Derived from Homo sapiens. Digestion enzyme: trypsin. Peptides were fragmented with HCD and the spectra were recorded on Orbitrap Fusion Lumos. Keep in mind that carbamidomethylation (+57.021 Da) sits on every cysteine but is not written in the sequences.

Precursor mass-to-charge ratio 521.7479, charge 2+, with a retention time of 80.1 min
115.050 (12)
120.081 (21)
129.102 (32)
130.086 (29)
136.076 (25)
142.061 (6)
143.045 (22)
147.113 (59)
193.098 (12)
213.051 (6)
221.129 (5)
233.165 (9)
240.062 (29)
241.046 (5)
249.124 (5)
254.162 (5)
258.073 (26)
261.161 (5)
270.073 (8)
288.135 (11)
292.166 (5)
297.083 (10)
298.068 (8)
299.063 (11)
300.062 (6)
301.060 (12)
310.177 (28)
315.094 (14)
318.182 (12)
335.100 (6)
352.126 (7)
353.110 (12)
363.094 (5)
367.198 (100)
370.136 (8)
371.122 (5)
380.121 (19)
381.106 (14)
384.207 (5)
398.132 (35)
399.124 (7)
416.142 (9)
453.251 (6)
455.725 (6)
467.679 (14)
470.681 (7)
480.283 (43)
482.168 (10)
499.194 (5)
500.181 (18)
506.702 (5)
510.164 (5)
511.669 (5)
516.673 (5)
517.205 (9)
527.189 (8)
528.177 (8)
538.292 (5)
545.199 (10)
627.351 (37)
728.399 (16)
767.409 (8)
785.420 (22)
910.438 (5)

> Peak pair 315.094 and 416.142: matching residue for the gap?
It works out to 101.048, which fits threonine (T) (residue mass 101.048).

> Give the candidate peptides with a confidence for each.
(fo)-NDGTFIGYK, probability 90%

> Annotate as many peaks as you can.
  115.050 a1
  120.081 Imm-F
  129.102 y1-H2O
  130.086 y1-NH3
  136.076 Imm-Y
  143.045 b1
  147.113 y1
  221.129 internal TF-CO
  233.165 internal FI-CO
  240.062 b2-H2O
  241.046 b2-NH3
  249.124 internal TF
  258.073 b2
  261.161 internal FI
  292.166 y2-H2O
  297.083 b3-H2O
  298.068 b3-NH3
  310.177 y2
  315.094 b3
  318.182 internal FIG
  367.198 y3
  384.207 y7-H2O^2
  398.132 b4-H2O
  416.142 b4
  480.283 y4
  545.199 b5-H2O
  627.351 y5
  728.399 y6
  767.409 y7-H2O
  785.420 y7

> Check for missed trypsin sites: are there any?
No.

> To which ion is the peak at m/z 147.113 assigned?
The signal at m/z 147.113 is annotated y1: the last residue (K), charge 1+.